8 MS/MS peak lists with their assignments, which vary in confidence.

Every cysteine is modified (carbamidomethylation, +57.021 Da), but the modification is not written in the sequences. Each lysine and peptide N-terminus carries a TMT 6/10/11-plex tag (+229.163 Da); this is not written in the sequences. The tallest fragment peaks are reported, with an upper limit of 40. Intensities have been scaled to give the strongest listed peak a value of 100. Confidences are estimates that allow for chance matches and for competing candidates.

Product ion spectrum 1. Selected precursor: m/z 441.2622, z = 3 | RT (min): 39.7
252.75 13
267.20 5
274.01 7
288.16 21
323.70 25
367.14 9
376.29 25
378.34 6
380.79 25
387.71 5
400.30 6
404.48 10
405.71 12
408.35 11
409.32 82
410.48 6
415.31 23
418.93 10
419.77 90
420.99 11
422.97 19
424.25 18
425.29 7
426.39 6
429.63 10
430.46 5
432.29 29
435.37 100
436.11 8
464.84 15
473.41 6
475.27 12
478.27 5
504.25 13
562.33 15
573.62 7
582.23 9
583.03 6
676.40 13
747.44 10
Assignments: 376.29 y1 +K; 475.27 y2 +V; 562.33 y3 +S; 676.40 y4 +N; 747.44 y5 +A; 478.27 y7 2+ +HA; 367.14 b1 +H; 504.25 b2 +H; 252.75 b2 2+; 288.16 b3 2+ +A; 323.70 b4 2+ +A; 380.79 b5 2+ +N; 424.25 b6 2+ +S; 415.31 b6-H2O 2+; 464.84 b7-H2O 2+; 435.37 parent-H2O 3+
Plausible peptides:
1) HHAANSVK, 0.99
Monoisotopic mass: 1320.7668 Da
Error: -1.5 ppm
Protein: Succinate-semialdehyde dehydrogenase, mitochondrial (Aldh5a1, P51650)
Precursor neutral mass: 1320.765 Da

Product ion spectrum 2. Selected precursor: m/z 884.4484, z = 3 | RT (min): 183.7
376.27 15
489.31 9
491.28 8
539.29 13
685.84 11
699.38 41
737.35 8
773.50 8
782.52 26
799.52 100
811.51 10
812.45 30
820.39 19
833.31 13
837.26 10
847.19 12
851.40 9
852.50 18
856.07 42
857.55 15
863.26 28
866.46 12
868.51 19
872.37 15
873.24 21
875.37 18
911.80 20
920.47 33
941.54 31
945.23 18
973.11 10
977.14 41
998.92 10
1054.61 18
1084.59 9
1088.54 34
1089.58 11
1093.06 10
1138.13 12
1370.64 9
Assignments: 376.27 y1 +K; 539.29 y2 +Y; 699.38 y3 +C; 812.45 y4 +I; 941.54 y5 +E; 1054.61 y6 +L; 782.52 y11 2+; 1088.54 b8; 1370.64 b11 +PNA; 685.84 b11 2+; 799.52 b13 2+ +NL; 856.07 b14 2+ +L; 920.47 b15 2+ +E; 977.14 b16 2+ +I; 773.50 y11-H2O 2+; 1089.58 b8 isotope
Plausible peptides:
1) SLNADDENPNANLLEICYK, 0.90
Monoisotopic mass: 2650.3314 Da
Error: -3.0 ppm
Protein: Protein phosphatase 6, regulatory subunit 1 (Ppp6r1, A0ABK0LTU6)
Precursor neutral mass: 2650.323 Da

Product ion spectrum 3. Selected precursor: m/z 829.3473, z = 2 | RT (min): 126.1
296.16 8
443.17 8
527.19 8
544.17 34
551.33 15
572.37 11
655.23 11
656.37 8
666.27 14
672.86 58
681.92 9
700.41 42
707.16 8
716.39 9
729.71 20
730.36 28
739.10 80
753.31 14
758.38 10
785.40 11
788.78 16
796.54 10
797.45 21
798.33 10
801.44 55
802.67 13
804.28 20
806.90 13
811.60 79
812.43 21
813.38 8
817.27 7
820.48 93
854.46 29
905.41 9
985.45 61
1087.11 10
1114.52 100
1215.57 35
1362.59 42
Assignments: 296.16 y2 +NY; 443.17 y3 +M(+15.99); 544.17 y4 +T; 804.28 y6 +ME; 905.41 y7 +T; 551.33 b3 +SAY; 666.27 b4 +D; 753.31 b5 +S; 854.46 b6 +T; 985.45 b7 +M; 1114.52 b8 +E; 1215.57 b9 +T; 1362.59 b10 +M(+15.99); 527.19 y4-NH3; 655.23 y5-H2O; 820.48 parent-H2O 2+
Plausible peptides:
1) SAYDSTMETM(+15.99)NY, 0.99
Monoisotopic mass: 1656.6850 Da
Error: -3.0 ppm
Protein: ATP-citrate synthase (Acly, P16638)
Precursor neutral mass: 1656.680 Da

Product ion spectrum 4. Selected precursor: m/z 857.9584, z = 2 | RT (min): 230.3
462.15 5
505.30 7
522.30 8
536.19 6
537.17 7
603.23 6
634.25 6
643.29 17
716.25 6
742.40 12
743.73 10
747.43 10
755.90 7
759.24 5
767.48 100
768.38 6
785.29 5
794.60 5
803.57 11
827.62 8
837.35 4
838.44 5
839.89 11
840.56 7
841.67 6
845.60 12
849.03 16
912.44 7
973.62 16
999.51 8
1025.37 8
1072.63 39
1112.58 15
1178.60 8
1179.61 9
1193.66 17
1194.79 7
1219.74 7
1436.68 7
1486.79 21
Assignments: 643.29 y5; 742.40 y6 +V; 634.25 b4; 747.43 b5 +L; 973.62 b7 +LL; 1072.63 b8 +V; 1219.74 b9 +M(+15.99); 837.35 y7-H2O; 838.44 y7-NH3; 1178.60 y10-H2O; 1179.61 y10-NH3; 849.03 parent-H2O 2+
Plausible peptides:
1) TTSDLLLVM(+15.99)SNLY, 0.90
Monoisotopic mass: 1713.9062 Da
Error: -2.3 ppm
Protein: UTP--glucose-1-phosphate uridylyltransferase (Ugp2, A0A9K3Y8H8)
Precursor neutral mass: 1713.902 Da

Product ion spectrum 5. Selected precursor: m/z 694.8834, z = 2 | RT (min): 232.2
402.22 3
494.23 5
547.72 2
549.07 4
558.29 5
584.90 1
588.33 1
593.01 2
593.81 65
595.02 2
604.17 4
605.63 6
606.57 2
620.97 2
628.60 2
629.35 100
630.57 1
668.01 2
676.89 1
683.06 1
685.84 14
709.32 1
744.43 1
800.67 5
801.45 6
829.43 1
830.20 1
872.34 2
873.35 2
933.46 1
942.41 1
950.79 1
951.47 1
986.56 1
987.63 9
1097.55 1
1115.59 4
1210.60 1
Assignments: 801.45 b5; 987.63 b6 +W; 1115.59 b7 +Q; 685.84 parent-H2O 2+
Plausible peptides:
1) VTEELWQAAL, 0.90
Monoisotopic mass: 1387.7550 Da
Error: -2.0 ppm
Protein: Aminopeptidase-like 1 (Npepl1, A0A8I5Y6D5)
Precursor neutral mass: 1387.752 Da

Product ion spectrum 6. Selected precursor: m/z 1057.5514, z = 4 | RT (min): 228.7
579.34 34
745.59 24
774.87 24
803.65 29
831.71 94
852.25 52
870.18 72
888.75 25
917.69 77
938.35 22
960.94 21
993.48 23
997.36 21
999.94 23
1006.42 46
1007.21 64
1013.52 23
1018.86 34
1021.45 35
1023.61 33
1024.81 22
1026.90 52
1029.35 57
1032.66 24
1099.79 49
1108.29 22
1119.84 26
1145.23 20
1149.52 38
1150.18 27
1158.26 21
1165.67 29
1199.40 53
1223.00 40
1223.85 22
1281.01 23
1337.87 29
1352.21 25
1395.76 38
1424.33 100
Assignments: 579.34 y5; 1023.61 y9; 1108.29 y20 2+; 1223.00 y22 2+ +MV; 1281.01 y23 2+ +D; 1007.21 b14 2+; 1199.40 b17 2+ +WVV; 1024.81 y9 isotope
Plausible peptides:
1) LIEQ(+0.98)PELASKVDMVWVVGGSSVYQEAMNQPGHLR, 0.25
2) LIEQPELASKVDMVWVVGGSSVYQEAMN(+0.98)QPGHLR, 0.20
3) LIEQPELASKVDMVWVVGGSSVYQ(+0.98)EAMNQPGHLR, 0.10
4) LIEQPELASKVDMVWVVGGSSVYQEAMNQ(+0.98)PGHLR, 0.05
5) something unlisted, 0.40
The fragments leave the site open.
Precursor neutral mass: 4226.176 Da

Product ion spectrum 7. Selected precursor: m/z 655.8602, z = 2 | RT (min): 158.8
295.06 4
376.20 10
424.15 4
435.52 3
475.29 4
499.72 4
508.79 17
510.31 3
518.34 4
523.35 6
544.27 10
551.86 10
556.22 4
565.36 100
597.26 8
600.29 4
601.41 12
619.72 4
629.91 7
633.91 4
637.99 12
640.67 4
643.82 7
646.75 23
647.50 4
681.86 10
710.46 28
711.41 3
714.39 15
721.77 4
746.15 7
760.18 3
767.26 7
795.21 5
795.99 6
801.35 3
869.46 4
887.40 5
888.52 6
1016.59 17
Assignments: 295.06 y2 +LY; 510.31 y4 +SQ; 597.26 y5 +S; 710.46 y6 +L; 544.27 b3 +NTV; 601.41 b4 +G; 714.39 b5 +L; 801.35 b6 +S; 888.52 b7 +S; 1016.59 b8 +Q; 646.75 parent-H2O 2+; 711.41 y6 isotope
Plausible peptides:
1) NTVGLSSQLY, 0.99
Monoisotopic mass: 1309.7081 Da
Error: -1.7 ppm
Protein: Small ribosomal subunit protein mS27 (Mrps27, D4A3E8)
Precursor neutral mass: 1309.706 Da

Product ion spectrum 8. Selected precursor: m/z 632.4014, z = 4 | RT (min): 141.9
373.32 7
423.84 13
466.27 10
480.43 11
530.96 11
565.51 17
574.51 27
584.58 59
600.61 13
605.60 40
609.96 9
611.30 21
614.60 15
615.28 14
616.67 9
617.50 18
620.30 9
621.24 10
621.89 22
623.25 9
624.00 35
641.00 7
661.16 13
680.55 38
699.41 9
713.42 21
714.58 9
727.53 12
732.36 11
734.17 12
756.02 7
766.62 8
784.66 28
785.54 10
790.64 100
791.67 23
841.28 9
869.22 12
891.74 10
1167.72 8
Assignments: 713.42 y7; 1167.72 y9 +PK; 584.58 y9 2+; 641.00 y10 2+ +L; 734.17 y12 2+ +SV; 784.66 y13 2+ +T; 841.28 y14 2+ +I; 891.74 y15 2+ +T; 373.32 b3 2+ +KGT; 423.84 b4 2+ +T; 480.43 b5 2+ +I; 530.96 b6 2+ +T; 574.51 b7 2+ +S; 624.00 b8 2+ +V; 680.55 b9 2+ +L; 605.60 b11 3+ +PK; 699.41 b14 3+ +PAL; 732.36 b15 3+ +V; 756.02 b16 3+ +A; 727.53 b3-H2O; 714.58 y7 isotope
Plausible peptides:
1) KGTTITSVLPKPALVASR, 0.99
Monoisotopic mass: 2525.5877 Da
Error: -4.4 ppm
Protein: Carbamoyl-phosphate synthase [ammonia], mitochondrial (Cps1, P07756)
Precursor neutral mass: 2525.576 Da

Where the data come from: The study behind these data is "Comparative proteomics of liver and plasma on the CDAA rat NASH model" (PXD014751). Species of origin: Rattus norvegicus. Liver homogenised, or plasma depleted of six abundant proteins; SDS denaturation, TCEP/iodoacetamide, acetone precipitation, trypsin/LysC digest, TMT labelling, high-pH reversed-phase fractionation into 8 fractions; nanoLC C18 75 cm, Orbitrap Fusion Lumos SPS-MS3. Digested with trypsin. These are CID spectra acquired on Orbitrap Fusion Lumos. The fragment scans are low resolution (about ±0.5 m/z).